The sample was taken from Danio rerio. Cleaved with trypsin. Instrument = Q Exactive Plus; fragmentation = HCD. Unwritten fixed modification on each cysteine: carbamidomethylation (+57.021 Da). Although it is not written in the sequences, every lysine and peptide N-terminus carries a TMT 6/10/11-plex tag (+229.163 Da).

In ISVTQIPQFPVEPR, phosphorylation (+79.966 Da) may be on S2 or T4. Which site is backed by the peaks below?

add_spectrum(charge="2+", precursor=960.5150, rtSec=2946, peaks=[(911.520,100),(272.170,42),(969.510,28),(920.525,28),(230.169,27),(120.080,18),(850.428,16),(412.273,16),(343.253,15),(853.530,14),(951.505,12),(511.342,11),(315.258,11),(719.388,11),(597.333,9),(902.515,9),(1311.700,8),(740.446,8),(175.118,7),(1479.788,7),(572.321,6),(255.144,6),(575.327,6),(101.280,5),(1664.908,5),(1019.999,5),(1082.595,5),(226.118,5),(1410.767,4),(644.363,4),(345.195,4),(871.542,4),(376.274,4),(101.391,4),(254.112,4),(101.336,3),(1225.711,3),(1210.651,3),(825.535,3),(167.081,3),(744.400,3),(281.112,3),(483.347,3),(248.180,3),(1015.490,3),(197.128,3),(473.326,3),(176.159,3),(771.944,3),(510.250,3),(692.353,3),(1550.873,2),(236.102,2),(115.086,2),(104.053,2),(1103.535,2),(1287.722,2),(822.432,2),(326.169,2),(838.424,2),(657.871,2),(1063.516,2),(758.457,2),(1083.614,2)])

It is on S2, making the peptide IS(+79.97)VTQIPQFPVEPR. On the basis of b2 at 510.250, y11 at 1311.700 and y12 at 1410.767, the site that fits is S2, not T4.

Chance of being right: 99%
Peak labels:
parent-H3PO4++ 911.520
y2 272.170
y8 969.510
whole tag 230.169
immonium F 120.080
b2-H3PO4 412.273
b1 343.253
b6-H3PO4 853.530
b6 951.505
b3-H3PO4 511.342
a1 315.258
y5 597.333
y11 1311.700
b5-H3PO4 740.446
y1 175.118
y13-H3PO4 1479.788
y2-NH3 255.144
y9 1082.595
int(PQ) 226.118
y12 1410.767
b9-H3PO4 1225.711
y10 1210.651
y6 744.400
int(PV) 197.128
b2 510.250
b4-H2O 692.353
b12-H3PO4 1550.873
int(PVE) 326.169
b5 838.424